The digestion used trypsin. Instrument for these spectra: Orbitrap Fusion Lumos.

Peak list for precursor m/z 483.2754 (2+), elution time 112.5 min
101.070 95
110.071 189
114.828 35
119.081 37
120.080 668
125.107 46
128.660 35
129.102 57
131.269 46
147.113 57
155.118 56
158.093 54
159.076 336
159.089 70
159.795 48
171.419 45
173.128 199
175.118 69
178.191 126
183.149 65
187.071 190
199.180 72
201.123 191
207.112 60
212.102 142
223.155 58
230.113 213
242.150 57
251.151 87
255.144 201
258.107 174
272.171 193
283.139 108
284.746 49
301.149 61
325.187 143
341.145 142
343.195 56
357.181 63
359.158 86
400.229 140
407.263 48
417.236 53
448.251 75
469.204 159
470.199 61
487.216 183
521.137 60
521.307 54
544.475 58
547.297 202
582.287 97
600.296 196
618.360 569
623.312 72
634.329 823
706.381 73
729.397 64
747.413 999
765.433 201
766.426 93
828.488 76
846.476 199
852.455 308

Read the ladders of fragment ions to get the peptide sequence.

Converting the precursor at m/z 483.2754 (2+) to neutral mass gives 964.536 Da.

y ladder from the C-terminus, baseline water + proton = 19.018:
y1 147.113: +128.095 = K
y3 407.263: +260.150 = a gap that may be F + L/I (this step gives no order)
y4 521.307: +114.044 = N
y5 618.360: +97.053 = P
y6 765.433: +147.073 = F
y7 852.455: +87.022 = S
From the last y ion to the intact peptide (MH+): 113.09 = L/I

The steps fix LSFPN[260.150 Da]K, where a mass stands for residues that they leave open. Leu and Ile weigh the same, so both are written L.

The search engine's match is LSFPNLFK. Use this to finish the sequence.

The gap of 260.150 is LF, calculated 260.152.
Whole peptide: calculated 964.538 Da, measured 964.536.

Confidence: 0.99
What each peak is:
ion	m/z
y1 +K	147.11
y3 +LF	407.26
y4 +N	521.31
y5 +P	618.36
y6 +F	765.43
y7 +S	852.46
b2 +LS	201.12
y1-H2O	129.10
a2	173.13
internal-PNL	325.19
imm. F	120.08
Likely co-fragmented peptide: DAATQLVLSFQPR (3+), giving y1 175.12, b2 187.07, b3 258.11, y2 272.17, b4 359.16, y3 400.23, b5 487.22, y4 547.30, b6 600.30, y5 634.33, y6 747.41, y7 846.48